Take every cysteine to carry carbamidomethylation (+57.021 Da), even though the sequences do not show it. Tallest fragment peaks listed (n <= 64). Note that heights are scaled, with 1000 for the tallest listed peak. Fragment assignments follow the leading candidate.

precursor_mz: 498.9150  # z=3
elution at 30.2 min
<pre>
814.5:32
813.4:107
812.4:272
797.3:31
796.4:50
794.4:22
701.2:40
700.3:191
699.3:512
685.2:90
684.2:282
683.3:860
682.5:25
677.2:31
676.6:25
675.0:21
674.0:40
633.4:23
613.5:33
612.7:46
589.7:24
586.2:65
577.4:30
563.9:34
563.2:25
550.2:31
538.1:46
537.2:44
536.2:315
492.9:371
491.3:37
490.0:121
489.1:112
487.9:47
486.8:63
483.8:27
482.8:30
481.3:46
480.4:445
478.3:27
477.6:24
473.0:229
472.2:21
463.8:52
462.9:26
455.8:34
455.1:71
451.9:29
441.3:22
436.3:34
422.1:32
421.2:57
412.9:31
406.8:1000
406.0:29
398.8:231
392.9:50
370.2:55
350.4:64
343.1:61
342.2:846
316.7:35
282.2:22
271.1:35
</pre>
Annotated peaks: 271.1 = b3 | 342.2 = y5++ or a4 | 370.2 = b4 | 398.8 = y6++ | 406.8 = b8++ | 421.2 = y3 | 480.4 = b9++ | 492.9 = prec-H2O+++ | 536.2 = y4 | 537.2 = y4 M+1 | 586.2 = b6 | 683.3 = y5 | 684.2 = y5 M+1 | 699.3 = b7 | 700.3 = b7 M+1 | 796.4 = y6 | 797.3 = y6 M+1 | 812.4 = b8 | 813.4 = b8 M+1
Peptide call: AAQVSELIFDNCK (prob. 99%)
Calculated monoisotopic mass: 1493.7184 Da
Mass error: +3.2 ppm
Share of listed intensity explained: 74%
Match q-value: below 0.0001
Residues whose order the peaks leave open: A1-Q3, S5-E6, N11-K13

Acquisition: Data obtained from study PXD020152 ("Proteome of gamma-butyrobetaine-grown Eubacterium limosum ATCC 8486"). Sampled organism(s): Eubacterium limosum. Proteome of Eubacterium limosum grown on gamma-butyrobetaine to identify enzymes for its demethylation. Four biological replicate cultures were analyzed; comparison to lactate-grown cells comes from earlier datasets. Sample details: strain: ATCC 8486; genome: CP019962.1; material: cells; treatment: gamma-butyrobetaine as growth substrate; dose: 50 mM; medium: defined anaerobic low salt medium. The digesting enzyme was trypsin. What were the spectra measured on? Orbitrap Fusion. Fragment masses are of low resolution, good to about 0.5 m/z.